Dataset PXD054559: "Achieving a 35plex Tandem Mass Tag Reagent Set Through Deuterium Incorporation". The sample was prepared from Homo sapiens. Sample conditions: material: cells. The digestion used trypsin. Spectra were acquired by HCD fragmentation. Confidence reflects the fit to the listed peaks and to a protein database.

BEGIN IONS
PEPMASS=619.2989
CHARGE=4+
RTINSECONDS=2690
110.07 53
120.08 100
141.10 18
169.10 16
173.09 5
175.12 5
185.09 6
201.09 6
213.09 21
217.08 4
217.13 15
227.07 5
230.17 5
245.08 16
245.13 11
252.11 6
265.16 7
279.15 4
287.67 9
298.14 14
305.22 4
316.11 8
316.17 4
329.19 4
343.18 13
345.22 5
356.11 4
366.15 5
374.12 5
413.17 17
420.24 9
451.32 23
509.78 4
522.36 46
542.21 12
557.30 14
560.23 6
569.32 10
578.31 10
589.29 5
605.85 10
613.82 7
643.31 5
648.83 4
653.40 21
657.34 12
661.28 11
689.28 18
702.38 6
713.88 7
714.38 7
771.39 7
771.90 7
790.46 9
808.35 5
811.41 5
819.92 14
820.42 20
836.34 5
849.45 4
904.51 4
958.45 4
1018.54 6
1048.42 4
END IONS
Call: FPAEDEFPDLSAHNNHMAK[+304.2071]
Posterior probability: 99%
Lower-ranked matches: none in contention
Calculated monoisotopic mass: 2473.1657 Da | Mass error: +0.3 ppm | Backbone bonds with an ion: 16 of 18 | Taxon: Homo sapiens | Measured neutral mass: 2473.166 Da
Identified fragments: 110.07: Imm-H; 120.08: Imm-F; 141.10: int(PA-CO); 169.10: int(PA); 173.09: int(AE-CO); 185.09: int(PD-CO); 201.09: int(AE); 213.09: int(PD); 217.08: int(ED-CO); 217.13: a_2+; 227.07: int(ED-H2O); 245.08: int(ED); 245.13: b_2+; 252.11: int(HN); 298.14: int(PAE); 305.22: tag ion; 316.11: int(AED); 316.17: b_3+; 356.11: int(EDE-H2O); 366.15: int(HNN); 374.12: int(EDE); 413.17: int(PAED); 451.32: y_1+; 509.78: y_6++; 522.36: y_2+; 542.21: int(PAEDE); 560.23: b_5+; 578.31: y_7++; 613.82: y_8++; 648.83: y_9-NH3++; 653.40: y_3+; 657.34: y_9++; 661.28: a_6+; 689.28: b_6+; 713.88: y_10++; 714.38: y_10++ 13C; 771.39: y_11++; 771.90: y_11++ 13C; 790.46: y_4+; 808.35: a_7+; 811.41: y_12-NH3++; 819.92: y_12++; 820.42: y_12++ 13C; 836.34: b_7+; 904.51: y_5+; 1018.54: y_6+; 1048.42: b_9+